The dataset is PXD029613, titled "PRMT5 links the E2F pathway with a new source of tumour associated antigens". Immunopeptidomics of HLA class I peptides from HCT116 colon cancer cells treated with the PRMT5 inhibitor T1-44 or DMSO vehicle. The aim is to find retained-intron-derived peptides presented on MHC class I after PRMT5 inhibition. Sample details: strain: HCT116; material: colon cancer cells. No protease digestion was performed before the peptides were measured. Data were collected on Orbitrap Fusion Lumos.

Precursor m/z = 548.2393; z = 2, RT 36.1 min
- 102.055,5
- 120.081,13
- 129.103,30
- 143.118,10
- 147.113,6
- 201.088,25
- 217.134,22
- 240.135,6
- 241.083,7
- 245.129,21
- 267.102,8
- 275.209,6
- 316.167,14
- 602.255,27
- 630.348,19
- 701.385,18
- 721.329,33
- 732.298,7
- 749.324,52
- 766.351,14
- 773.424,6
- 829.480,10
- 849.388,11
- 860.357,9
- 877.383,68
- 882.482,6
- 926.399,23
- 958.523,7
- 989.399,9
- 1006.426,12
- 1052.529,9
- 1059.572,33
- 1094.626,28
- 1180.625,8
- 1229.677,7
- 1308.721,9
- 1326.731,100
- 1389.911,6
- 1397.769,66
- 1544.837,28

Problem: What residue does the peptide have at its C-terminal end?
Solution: Alanine, written A.

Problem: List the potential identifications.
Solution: DERSNFQEA
Chance of being right: 0.99

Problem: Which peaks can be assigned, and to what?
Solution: {"imm. E": 102.06, "imm. F": 120.08, "y2-H2O": 201.09, "b5": 602.26, "a6": 721.33, "b6-NH3": 732.30, "b6": 749.32, "a7": 849.39, "b7-NH3": 860.36, "b7": 877.38, "b8-NH3": 989.40, "b8": 1006.43}

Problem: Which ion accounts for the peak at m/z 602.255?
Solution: That's b5 at m/z 602.255, in other words the first 5 residues (DERSN), charge 1+.

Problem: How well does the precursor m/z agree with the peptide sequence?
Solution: The calculated value is m/z 548.2387, and the resulting error is +1.1 ppm.

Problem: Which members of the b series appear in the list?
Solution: b5, b6, b7 and b8.

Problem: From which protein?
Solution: DNA mismatch repair protein Mlh3 (MLH3, Q9UHC1), residues 385 to 393.